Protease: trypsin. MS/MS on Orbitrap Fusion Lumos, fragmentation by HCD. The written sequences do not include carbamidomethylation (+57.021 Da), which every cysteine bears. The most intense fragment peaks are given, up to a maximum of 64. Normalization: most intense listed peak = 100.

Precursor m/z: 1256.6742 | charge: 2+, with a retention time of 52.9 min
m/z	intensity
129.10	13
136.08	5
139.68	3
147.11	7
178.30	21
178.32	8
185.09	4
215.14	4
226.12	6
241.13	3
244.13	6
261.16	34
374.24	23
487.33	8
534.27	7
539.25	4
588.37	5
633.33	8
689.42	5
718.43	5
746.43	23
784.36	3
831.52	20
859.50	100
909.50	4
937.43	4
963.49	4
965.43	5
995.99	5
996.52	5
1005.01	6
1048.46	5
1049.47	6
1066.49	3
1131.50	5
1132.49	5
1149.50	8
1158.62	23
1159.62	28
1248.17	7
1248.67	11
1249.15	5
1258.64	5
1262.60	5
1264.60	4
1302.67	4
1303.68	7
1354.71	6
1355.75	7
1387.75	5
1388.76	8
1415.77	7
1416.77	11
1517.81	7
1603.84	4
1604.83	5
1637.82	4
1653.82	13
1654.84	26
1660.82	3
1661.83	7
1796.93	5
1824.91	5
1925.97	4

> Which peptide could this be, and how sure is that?
TRFEVLIPSDGSITSGYTTIINK
P(correct): 0.99

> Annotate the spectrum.
147.11 [y1], 261.16 [y2], 374.24 [y3], 487.33 [y4], 588.37 [y5], 689.42 [y6], 909.50 [y8], 996.52 [y9], 1354.71 [y13], 1653.82 [y16], 534.27 [b4], 633.33 [b5], 746.43 [b6], 859.50 [b7], 1158.62 [b10], 1302.67 [b12], 1415.77 [b13], 1603.84 [b15], 129.10 [y1-H2O], 244.13 [y2-NH3], 241.13 [b2-NH3], 1005.01 [b19-NH3++], 718.43 [a6], 831.52 [a7], 1387.75 [a13], 1248.17 [p-NH3++], 185.09 [int. PS], 215.14 [int. IT], 136.08 [imm. Y], 1159.62 [b10 isotope], 1248.67 [p-NH3++ isotope], 1388.76 [a13 isotope], 1416.77 [b13 isotope], 1604.83 [b15 isotope]

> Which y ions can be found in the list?
y1, y2, y3, y4, y5, y6, y8, y9, y13 and y16.

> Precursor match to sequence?
Since the calculated m/z is 1256.6683, the error works out to +4.7 ppm.

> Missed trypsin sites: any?
Missed cleavages: 1; C-terminal to R2.

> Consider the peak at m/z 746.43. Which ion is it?
The annotation at m/z 746.43 is b6, which stands for the first 6 residues (TRFEVL), charge 1+.